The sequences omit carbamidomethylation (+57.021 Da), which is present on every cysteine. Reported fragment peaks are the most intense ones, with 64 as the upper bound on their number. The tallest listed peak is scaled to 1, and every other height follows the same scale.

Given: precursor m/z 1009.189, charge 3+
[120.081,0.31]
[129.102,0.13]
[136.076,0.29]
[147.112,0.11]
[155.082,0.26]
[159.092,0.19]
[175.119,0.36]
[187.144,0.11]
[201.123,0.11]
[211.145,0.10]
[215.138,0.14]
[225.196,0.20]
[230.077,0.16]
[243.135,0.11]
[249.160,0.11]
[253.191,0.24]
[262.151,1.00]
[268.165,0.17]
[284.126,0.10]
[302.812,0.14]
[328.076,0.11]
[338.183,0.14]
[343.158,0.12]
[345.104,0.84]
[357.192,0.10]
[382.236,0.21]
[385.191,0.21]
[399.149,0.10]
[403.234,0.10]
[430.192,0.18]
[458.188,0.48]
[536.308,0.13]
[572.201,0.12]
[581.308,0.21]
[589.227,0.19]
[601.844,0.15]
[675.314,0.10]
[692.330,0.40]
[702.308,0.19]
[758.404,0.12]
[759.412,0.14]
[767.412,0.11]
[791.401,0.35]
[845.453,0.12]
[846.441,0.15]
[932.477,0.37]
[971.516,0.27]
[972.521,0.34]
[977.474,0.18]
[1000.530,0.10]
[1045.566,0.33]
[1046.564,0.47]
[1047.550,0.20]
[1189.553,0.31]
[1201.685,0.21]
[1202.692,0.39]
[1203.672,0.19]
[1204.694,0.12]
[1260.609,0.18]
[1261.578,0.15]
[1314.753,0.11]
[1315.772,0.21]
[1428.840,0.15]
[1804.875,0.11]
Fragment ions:
y1: 175.12
y2: 338.18
y5: 692.33
y6: 791.40
y8: 977.47
y10: 1189.55
y11: 1260.61
b2: 253.19
b3: 382.24
b5: 536.31
y5-NH3: 675.31
a2: 225.20
int PGL: 268.17
int EPG: 284.13
int PGMV: 385.19
int PDAD: 399.15
imm(Y): 136.08
Potential peptides:
  (+26)-ILEPGMVLTIEPGLYIAPDADVPQEYR: 0.40
  something unlisted: 0.60
Observed mass: 3024.545 Da

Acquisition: The study covers Candida albicans and Proteus mirabilis HI4320. Sample conditions: strain: HI4320; medium: KBM cell culture medium; treatment: none (unconditioned medium); time: 5 h. Proteolytic enzyme: trypsin. The data come from Q Exactive HF.